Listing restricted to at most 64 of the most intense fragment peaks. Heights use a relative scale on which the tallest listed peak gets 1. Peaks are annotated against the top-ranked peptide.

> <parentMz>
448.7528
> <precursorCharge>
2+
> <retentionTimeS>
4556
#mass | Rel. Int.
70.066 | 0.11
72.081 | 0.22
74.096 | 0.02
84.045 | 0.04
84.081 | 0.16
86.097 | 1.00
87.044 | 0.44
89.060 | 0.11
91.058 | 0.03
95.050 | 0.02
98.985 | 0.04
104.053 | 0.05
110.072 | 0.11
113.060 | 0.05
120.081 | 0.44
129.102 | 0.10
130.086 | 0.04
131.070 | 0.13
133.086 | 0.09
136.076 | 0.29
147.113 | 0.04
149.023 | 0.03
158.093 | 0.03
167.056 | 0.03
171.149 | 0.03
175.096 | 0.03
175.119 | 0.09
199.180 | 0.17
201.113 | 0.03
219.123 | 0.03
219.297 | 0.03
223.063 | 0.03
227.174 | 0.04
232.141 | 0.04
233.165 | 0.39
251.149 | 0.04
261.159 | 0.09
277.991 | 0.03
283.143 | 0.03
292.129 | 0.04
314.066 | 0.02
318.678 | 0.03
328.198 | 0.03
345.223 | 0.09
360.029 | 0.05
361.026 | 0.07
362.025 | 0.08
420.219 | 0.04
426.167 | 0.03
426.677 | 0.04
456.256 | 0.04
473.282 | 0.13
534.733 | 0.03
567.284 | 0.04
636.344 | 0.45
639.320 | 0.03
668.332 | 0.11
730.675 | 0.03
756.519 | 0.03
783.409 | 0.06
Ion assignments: 175.119 (y1), 232.141 (y2), 345.223 (y3), 473.282 (y4), 636.344 (y5), 318.678 (y5++), 783.409 (y6), 261.159 (b2), 158.093 (y1-NH3), 328.198 (y3-NH3), 456.256 (y4-NH3), 233.165 (a2), 292.129 (int YQ), 84.045 (imm(Q-NH3)), 86.097 (imm(L/I)), 120.081 (imm(F)), 136.076 (imm(Y))
Best candidate: LFYQLGR
Match probability: 99%
Runners-up: n/a
Modifications: none | Monoisotopic mass: 895.4916 Da | Explained intensity: 53% | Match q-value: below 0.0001 | Protein's organism: Bacillus atrophaeus | Precursor neutral mass: 895.491 Da | Order not shown by the fragments: none

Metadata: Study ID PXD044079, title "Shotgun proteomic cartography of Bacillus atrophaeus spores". Organism(s): Bacillus atrophaeus ATCC 9372. Recorded for this sample: strain: ATCC 9372; material: spores; extract: SDS-PAGE single band, trypsin digest. Proteolysis was carried out with trypsin. MS instrument: Q Exactive HF.